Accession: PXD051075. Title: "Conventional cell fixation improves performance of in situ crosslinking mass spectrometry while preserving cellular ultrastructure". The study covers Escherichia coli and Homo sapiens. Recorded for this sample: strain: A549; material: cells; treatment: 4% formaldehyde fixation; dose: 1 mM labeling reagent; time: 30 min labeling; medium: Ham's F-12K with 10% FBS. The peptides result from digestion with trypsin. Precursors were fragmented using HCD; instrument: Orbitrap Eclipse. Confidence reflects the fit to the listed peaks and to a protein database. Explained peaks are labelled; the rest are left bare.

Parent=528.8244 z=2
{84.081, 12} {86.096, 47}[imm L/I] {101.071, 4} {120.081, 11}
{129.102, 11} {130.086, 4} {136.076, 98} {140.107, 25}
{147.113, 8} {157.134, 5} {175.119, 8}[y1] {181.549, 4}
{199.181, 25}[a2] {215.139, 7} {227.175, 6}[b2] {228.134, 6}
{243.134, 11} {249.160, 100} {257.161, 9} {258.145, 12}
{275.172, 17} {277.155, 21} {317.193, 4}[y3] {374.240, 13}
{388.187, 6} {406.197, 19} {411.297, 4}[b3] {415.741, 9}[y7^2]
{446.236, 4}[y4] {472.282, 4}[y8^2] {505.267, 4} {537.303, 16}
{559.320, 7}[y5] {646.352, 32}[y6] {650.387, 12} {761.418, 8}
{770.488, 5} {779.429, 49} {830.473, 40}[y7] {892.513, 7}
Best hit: LIK[Propionyl]SLEAAR (90%)
Molecular formula: C47H85N13O14
Precursor error: +0.3 ppm
Bonds covered: 7 of 8
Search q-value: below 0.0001
Protein's organism: Homo sapiens
Measured neutral mass: 1055.634 Da
Residues the ladder does not order: none